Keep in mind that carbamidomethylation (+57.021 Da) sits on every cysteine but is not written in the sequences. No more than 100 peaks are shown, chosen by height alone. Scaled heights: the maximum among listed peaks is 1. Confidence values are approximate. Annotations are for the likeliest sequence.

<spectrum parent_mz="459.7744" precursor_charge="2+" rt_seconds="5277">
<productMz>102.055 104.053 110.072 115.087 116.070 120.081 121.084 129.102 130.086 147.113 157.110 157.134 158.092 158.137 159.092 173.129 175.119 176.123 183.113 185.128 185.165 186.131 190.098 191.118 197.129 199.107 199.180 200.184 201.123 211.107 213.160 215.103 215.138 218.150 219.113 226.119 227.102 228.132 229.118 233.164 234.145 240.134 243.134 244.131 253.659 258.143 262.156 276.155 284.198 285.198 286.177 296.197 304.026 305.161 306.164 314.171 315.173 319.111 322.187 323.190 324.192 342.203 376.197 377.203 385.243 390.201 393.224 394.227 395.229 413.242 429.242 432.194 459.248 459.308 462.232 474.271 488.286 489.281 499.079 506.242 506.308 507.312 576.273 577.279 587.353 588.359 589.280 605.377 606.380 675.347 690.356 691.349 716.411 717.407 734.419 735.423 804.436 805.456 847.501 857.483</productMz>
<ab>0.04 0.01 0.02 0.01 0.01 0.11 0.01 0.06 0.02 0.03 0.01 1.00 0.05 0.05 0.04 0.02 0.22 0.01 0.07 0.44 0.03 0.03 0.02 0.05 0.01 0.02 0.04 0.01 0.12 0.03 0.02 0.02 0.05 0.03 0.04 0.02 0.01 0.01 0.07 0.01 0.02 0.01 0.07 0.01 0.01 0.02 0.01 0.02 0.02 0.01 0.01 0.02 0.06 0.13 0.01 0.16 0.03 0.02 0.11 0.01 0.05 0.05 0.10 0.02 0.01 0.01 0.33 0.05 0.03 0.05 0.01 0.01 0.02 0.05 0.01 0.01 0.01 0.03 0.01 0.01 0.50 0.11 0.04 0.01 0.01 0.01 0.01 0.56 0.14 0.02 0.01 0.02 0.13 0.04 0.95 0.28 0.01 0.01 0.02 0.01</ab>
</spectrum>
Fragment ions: y1 +R = 175.119; y2 +F = 322.187; y3 +A = 393.224; y4 +I = 506.308; y4(2+) = 253.659; y5 +V = 605.377; y6 +E = 734.419; y7 +L = 847.501; b2 +AL = 185.128; b3 +E = 314.171; b4 +V = 413.242; y1-18 = 157.110; y1-17 = 158.092; y2-17 = 305.161; y3-17 = 376.197; y4-17 = 489.281; y6-18 = 716.411; a2 = 157.134; a3 = 286.177; a4 = 385.243; internal VI-28 = 185.165; internal AF-28 = 191.118; internal EV-28 = 201.123; internal EV-18 = 211.107; internal VI = 213.160; internal LE-28 = 215.138; internal AF = 219.113; internal EV = 229.118; internal LE = 243.134; internal VIA = 284.198; internal LEV-18 = 324.192; internal LEV = 342.203; imm E = 102.055; imm F = 120.081; imm F M+1 = 121.084; a2 M+1 = 158.137; y1 M+1 = 176.123; b2 M+1 = 186.131; internal VIA M+1 = 285.198; y2-17 M+1 = 306.164; b3 M+1 = 315.173; y2 M+1 = 323.190; y3-17 M+1 = 377.203; y3 M+1 = 394.227; y3 M+2 = 395.229; y4 M+1 = 507.312; y5 M+1 = 606.380; y6 M+1 = 735.423
Top candidate: ALEVIAFR (0.99)
Molecular formula: C43H71N11O11; Calculated monoisotopic mass: 917.5335 Da; Precursor error: +0.9 ppm; Source protein: DUF262 domain-containing protein (HCBAA847_0288, A0AAI8ML04); Organism: Helicobacter cinaedi; Neutral mass: 917.534 Da

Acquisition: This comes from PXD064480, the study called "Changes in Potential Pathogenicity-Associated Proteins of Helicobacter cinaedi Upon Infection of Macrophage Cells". Sampled organism(s): Helicobacter cinaedi CCUG 18818 = ATCC BAA-847. Experimental condition: strain: ATCC BAA-847. For digestion, trypsin was used. The instrument in this experiment was Q Exactive HF.